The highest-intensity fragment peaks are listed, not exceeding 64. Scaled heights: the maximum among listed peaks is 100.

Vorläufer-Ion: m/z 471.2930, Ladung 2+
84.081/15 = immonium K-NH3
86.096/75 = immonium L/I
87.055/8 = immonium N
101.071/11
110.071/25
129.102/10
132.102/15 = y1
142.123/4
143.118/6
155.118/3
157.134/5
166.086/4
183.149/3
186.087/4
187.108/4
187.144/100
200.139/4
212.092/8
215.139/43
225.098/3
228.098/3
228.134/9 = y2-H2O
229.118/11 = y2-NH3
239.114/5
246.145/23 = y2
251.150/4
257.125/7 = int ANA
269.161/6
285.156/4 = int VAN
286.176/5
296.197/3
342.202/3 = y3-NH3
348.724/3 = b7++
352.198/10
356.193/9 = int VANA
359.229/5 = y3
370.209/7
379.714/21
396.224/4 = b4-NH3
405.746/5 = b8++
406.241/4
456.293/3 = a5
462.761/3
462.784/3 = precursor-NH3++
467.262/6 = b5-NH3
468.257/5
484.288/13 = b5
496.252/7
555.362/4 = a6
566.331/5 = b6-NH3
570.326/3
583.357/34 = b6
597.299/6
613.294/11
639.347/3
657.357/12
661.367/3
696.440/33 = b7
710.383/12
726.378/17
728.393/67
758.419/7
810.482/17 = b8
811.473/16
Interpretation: KVANAVINL (confidence 98%)
Calculated monoisotopic mass: 940.5706 Da | Precursor error: +0.9 ppm | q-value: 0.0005 | Protein's organism: Homo sapiens | Measured neutral mass: 940.571 Da | Residues whose order the peaks leave open: K1-A5
Looks chimeric with: TLASSLHTL, charge 2, m/z 471.77; its peaks: b2 215.139, b3 286.176, y3 370.209, y5 570.326, y6 657.357, b7 710.383, y7 728.393

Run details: Sample species: Homo sapiens. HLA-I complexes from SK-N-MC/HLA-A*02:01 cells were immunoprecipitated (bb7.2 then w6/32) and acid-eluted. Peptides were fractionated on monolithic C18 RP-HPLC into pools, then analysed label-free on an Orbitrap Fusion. Sample conditions: run type: fraction series; strain: SK-N-MC expressing HLA-A*02:01; material: cells; health: Ewing sarcoma; treatment: interferon gamma; dose: 100 IU/mL; time: 24 h; extract: HLA class I peptides (bb7.2 immunoprecipitation); fraction: 10. The peptides were analyzed without enzymatic digestion. Precursors were fragmented using HCD; instrument: Orbitrap Fusion.